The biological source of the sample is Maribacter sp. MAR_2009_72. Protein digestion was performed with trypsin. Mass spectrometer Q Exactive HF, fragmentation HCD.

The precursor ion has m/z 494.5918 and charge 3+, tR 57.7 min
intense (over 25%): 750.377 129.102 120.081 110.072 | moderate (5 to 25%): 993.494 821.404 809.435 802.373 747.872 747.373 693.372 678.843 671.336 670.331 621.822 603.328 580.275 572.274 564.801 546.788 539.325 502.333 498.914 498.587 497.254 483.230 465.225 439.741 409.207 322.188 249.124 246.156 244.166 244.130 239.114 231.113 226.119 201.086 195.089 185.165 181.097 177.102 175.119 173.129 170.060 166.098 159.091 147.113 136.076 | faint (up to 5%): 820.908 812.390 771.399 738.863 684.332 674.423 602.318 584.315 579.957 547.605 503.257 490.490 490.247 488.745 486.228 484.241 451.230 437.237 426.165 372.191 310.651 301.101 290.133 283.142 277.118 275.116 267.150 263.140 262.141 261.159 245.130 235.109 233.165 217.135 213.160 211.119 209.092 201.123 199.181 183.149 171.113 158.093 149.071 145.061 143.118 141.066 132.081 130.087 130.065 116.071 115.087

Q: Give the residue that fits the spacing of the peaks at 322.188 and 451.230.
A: The residue matching the gap of 129.042 is glutamate (E), residue mass 129.043.

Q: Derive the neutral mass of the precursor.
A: 1480.754 Da, which is the difference m/z − 1.00728 multiplied by 3.

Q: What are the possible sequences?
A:
#1 EFLVDKGIEEFR | almost certain

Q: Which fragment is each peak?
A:
120.08 immonium F
750.38 y6
175.12 y1
580.28 y4
497.25 y8^2
249.12 a2
322.19 y2
546.79 y9^2
226.12 y3^2
439.74 y7^2
603.33 y10^2
993.49 y8
451.23 y3
372.19 b3-18
277.12 b2
158.09 y1-17
488.75 y8-17^2
771.40 b7-18